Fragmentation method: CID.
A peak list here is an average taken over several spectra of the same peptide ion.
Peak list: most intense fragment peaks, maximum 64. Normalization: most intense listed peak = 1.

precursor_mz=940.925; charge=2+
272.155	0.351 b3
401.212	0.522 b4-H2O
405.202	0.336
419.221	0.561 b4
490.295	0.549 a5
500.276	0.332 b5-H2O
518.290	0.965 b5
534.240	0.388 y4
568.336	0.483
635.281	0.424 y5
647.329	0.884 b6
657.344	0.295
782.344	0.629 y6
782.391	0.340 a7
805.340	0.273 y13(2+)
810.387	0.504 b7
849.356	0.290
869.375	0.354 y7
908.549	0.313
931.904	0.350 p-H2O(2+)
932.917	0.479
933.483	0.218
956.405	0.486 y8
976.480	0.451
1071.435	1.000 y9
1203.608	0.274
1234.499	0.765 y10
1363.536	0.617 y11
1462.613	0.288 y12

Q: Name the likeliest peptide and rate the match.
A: ALSFVEYDSSFTEEEK (99%)